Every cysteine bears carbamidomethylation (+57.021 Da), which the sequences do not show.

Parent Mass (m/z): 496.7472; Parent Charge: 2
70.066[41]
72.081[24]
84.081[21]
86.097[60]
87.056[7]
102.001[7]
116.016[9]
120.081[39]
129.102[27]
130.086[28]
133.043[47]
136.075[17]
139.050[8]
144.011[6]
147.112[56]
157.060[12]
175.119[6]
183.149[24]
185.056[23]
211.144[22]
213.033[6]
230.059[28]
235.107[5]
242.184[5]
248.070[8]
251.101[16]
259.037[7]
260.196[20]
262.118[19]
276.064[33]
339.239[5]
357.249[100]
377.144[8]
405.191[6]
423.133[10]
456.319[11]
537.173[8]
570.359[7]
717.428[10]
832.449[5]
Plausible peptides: {"CDFNVPLK": "confident"}
Elemental formula: C44H69N11O13S
Calculated mass: 991.4797 Da
Precursor mass error: +0.1 ppm
Share of listed intensity explained: 81%
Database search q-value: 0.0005
Order taken from the database: none
Peak annotations: 147.112 y1, 260.196 y2, 357.249 y3, 456.319 y4, 570.359 y5, 717.428 y6, 832.449 y7, 276.064 b2, 423.133 b3, 537.173 b4, 129.102 y1-H2O, 130.086 y1-NH3, 242.184 y2-H2O, 339.239 y3-H2O, 133.043 a1, 248.070 a2, 183.149 int(PL-CO), 211.144 int(PL), 262.118 int(FN), 377.144 int(DFN), 70.066 P immonium, 72.081 V immonium, 84.081 K-NH3 immonium, 86.097 L/I immonium, 87.056 N immonium, 120.081 F immonium

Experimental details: Sample conditions: organism: human gut metagenome; material: feces; clinical group: idiopathic REM sleep behaviour disorder. Proteolysis was carried out with trypsin. Spectrometer: Q Exactive HF.